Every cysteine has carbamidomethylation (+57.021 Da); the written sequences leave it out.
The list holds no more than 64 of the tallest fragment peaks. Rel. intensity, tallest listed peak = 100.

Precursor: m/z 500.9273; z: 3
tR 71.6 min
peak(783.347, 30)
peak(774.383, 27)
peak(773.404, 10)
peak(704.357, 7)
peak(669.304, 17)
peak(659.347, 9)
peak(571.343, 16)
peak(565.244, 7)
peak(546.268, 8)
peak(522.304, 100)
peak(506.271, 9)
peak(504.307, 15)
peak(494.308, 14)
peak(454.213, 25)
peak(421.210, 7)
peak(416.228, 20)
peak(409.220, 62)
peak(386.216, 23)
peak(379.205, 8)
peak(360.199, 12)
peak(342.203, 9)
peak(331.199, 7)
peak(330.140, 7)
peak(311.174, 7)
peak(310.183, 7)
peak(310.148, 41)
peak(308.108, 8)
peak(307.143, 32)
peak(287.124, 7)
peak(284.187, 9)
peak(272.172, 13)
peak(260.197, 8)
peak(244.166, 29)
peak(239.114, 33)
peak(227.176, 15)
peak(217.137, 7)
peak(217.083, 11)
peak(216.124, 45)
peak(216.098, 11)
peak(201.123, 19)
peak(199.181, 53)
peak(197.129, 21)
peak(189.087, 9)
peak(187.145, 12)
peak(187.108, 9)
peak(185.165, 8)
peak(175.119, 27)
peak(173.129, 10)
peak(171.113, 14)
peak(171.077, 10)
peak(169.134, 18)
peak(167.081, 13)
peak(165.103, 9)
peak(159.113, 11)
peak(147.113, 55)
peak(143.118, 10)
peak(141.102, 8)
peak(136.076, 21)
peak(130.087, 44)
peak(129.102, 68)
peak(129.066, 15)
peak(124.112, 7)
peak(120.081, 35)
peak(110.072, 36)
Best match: THAVLPVNSQFCK
How sure: 99%
Elemental formula: C66H105N19O19S; Matched intensity: 55%; Precursor neutral mass: 1499.760 Da; Stretches of unproven order: T1-H2, S9-Q10
Fragment ions:
ion	m/z
immonium H	110.072
immonium F	120.081
y1-H2O	129.102
y1-NH3	130.087
int AV-CO	143.118
y1	147.113
int PV-CO	169.134
int AV	171.113
int PV	197.129
int SQ	216.098
b2	239.114
y2	307.143
int FC	308.108
b3	310.148
b6++	310.183
int PVN	311.174
int NSQ	330.140
b4	409.220
y3	454.213
a5	494.308
b5	522.304
y4-NH3	565.244
y5	669.304
y6	783.347

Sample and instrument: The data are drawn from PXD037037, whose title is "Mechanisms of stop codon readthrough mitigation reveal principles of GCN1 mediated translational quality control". The study covers Caenorhabditis elegans and Homo sapiens. Protein cleavage by trypsin. Spectra were recorded on Q Exactive HF using HCD fragmentation.